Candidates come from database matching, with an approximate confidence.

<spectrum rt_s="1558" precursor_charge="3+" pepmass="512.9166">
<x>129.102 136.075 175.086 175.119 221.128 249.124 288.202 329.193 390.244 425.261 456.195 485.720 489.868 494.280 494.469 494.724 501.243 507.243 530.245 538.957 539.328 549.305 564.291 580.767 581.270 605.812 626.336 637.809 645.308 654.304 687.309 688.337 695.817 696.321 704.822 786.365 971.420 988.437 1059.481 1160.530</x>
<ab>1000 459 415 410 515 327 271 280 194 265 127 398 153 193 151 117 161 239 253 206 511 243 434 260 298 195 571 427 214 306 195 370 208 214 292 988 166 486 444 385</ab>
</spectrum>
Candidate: KTFTAW[+15.9949]C[+57.0215]NSHLR (high, 90%)
PTMs: oxidation on W6 and carbamidomethylation on C7
Backbone bonds with an ion: 10 of 11
Neutral mass: 1535.728 Da
Stretches of unproven order: N8-S9
Peak identities:
175.119: y(1)
221.128: internal-TF-CO
249.124: internal-TF
288.202: y(2)
425.261: y(3)
485.720: y(7)-H2O²⁺
494.280: y(4)-H2O
494.724: y(7)²⁺
507.243: precursor-NH3³⁺
530.245: y(8)²⁺
549.305: b(5)
580.767: y(9)²⁺
581.270: y(9)²⁺ iso1
626.336: y(5)
654.304: y(10)²⁺
695.817: y(11)-H2O²⁺
696.321: y(11)-NH3²⁺
704.822: y(11)²⁺
786.365: y(6)
971.420: y(7)-NH3
988.437: y(7)
1059.481: y(8)
1160.530: y(9)

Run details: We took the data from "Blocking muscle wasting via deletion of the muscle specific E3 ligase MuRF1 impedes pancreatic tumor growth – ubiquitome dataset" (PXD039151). The specimen is from Mus musculus. Sample conditions: material: tibialis anterior muscle (pooled); extract: diGly (K-ε-GG) ubiquitin remnant peptide enrichment. The proteins underwent trypsin digestion. The measurements used Orbitrap Fusion Lumos as the mass spectrometer and HCD for fragmentation.